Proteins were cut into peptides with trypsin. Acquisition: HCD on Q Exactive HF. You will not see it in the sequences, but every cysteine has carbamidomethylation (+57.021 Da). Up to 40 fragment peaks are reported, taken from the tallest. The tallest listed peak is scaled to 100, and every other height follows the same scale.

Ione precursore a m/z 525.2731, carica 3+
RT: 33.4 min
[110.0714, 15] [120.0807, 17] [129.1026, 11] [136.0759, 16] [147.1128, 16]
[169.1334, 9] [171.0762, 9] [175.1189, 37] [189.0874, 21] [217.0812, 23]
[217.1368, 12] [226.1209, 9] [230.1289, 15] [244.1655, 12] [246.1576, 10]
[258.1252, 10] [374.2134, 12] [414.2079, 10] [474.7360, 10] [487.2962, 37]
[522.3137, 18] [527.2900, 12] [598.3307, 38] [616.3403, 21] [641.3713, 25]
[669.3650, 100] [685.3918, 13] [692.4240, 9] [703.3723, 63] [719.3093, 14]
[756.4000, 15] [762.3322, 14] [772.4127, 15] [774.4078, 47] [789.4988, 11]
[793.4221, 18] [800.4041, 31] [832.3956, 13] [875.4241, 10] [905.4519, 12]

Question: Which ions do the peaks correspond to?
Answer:
* 175.1189 = y1 +R
* 246.1576 = y2 +A
* 374.2134 = y3 +Q
* 487.2962 = y4 +L
* 616.3403 = y5 +E
* 703.3723 = y6 +S
* 774.4078 = y7 +A
* 905.4519 = y8 +M
* 414.2079 = b3 +RQE
* 527.2900 = b4 +L
* 598.3307 = b5 +A
* 669.3650 = b6 +A
* 800.4041 = b7 +M
* 756.4000 = y7-18
* 641.3713 = a6
* 772.4127 = a7
* 189.0874 = internal-SE-28
* 217.0812 = internal-SE

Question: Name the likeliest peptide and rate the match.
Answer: RQELAAMASELQAR [very high, 99%]

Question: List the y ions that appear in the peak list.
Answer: y1, y2, y3, y4, y5, y6, y7 and y8.

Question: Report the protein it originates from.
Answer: Periplakin (PPL, F1N2K8), residues 764 to 777.

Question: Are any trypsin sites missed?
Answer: The peptide has 1, after R1.